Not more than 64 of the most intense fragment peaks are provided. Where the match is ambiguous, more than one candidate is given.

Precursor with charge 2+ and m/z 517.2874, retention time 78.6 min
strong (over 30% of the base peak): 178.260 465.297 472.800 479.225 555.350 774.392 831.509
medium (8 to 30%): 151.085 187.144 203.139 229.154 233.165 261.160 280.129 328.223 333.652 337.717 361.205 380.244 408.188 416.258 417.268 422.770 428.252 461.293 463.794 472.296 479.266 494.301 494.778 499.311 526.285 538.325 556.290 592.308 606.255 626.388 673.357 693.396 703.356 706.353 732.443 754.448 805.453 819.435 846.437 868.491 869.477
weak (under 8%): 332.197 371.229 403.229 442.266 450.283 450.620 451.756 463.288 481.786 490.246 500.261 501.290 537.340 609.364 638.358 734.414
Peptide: TIINLAQNF
Assignment confidence: secure
Not ruled out: n/a
Chemical formula: C47H76N12O14
Monoisotopic mass: 1032.5604 Da
Matched intensity: 32%
Bond coverage: 7 of 8
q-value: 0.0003
Source protein: DNA topoisomerase 2-alpha (TOP2A, P11388)
Position in protein: 767-775
Precursor neutral mass: 1032.560 Da
Order not fixed by the main ion series: T1-I2
Fragment assignments: 187.144 a2, 280.129 y2, 328.223 b3, 408.188 y3, 442.266 b4, 479.225 y4, 537.340 b5-H2O, 538.325 b5-NH3, 555.350 b5, 592.308 y5, 609.364 b6-NH3, 626.388 b6, 706.353 y6, 754.448 b7, 819.435 y7, 868.491 b8

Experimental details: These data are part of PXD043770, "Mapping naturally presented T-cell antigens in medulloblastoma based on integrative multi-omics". Organism of origin: Homo sapiens. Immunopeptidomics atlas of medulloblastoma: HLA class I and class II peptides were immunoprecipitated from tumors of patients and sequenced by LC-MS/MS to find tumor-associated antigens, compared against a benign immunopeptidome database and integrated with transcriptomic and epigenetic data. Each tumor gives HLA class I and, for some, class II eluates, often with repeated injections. Recorded for this sample: material: brain tumor tissue; clinical group: medulloblastoma; extract: HLA class I immunoprecipitation (W6/32). There was no protease digestion in this experiment. Mass spectrometer Orbitrap Fusion Lumos, fragmentation CID.